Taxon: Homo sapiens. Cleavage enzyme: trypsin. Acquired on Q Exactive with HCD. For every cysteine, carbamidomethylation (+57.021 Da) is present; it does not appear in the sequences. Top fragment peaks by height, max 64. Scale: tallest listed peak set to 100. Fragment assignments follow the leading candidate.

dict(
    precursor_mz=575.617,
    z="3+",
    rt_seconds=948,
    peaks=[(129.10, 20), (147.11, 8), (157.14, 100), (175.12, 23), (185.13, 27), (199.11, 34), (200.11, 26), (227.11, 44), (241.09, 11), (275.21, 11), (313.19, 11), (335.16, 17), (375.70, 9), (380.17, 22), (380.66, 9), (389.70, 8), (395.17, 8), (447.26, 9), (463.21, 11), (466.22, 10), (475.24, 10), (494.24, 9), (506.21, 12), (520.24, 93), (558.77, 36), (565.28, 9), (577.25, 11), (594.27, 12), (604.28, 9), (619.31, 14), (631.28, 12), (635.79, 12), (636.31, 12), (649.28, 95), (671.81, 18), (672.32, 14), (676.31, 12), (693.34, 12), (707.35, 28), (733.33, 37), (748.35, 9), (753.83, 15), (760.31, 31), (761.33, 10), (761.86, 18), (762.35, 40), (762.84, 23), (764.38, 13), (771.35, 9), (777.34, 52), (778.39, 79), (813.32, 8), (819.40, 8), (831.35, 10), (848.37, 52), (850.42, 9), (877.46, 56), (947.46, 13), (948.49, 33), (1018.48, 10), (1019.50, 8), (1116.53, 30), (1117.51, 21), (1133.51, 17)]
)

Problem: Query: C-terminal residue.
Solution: The residue is arginine (R).

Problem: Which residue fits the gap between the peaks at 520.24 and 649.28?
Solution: The gap amounts to 129.04; the matching residue is glutamate (E) at residue mass 129.04.

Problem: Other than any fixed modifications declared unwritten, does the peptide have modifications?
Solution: No modifications to list.

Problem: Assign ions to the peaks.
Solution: y1 +R (175.12); y2 +C (335.16); y3 +Q (463.21); y4 +G (520.24); y5 +E (649.28); y6 +Q (777.34); y7 +A (848.37); y8 +V (947.46); y9 +A (1018.48); y10 +D (1133.51); y11++ +H (635.79); b2 +AI (185.13); b3 +Q (313.19); b7 (707.35); b8 +A (778.39); b8++ (389.70); b9 +V (877.46); b10 +A (948.49); y5-H2O (631.28); y6-NH3 (760.31); y6-H2O++ (380.17); y6-NH3++ (380.66); y7-NH3 (831.35); y14-H2O++ (761.86); y14-NH3++ (762.35); a2 (157.14); internal-QA (200.11); internal-AAHD (395.17)

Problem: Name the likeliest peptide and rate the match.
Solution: AIQAAHDAVAQEGQCR
How sure: 99%

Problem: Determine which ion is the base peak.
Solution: The m/z 157.14 peak is a2, meaning the first 2 residues (AI), charge 1+, minus CO.

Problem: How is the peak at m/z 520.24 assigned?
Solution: Ion: y4. m/z: 520.24. Corresponds to the last 4 residues (GQCR), charge 1+.

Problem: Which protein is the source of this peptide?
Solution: Ubiquitin carboxyl-terminal hydrolase isozyme L1 (UCHL1, P09936), residues 138 to 153.